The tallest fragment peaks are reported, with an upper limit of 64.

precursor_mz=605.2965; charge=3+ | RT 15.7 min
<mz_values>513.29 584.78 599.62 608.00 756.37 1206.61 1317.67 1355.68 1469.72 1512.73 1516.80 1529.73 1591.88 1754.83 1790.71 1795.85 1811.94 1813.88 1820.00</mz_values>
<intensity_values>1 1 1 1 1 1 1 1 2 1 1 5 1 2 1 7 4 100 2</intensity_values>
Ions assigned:
| m/z | ion |
|---|---|
| 1317.67 | y_10 |
| 1529.73 | y_12 |
| 584.78 | b_9^2 |
| 513.29 | y_4-H2O |
| 1512.73 | y_12-NH3 |
| 756.37 | y_12-H2O^2 |
| 599.62 | precursor-NH3^3 |
| 1813.88 | precursor |
Interpretation: HFPDRETWVDAERR
Confidence: 0.60
Runners-up: -
Observed mass: 1812.868 Da

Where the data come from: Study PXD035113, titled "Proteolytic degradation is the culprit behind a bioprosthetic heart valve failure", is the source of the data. Sample source (organism): Homo sapiens. Proteins were subjected to digestion with trypsin. For these measurements the instrument was maXis.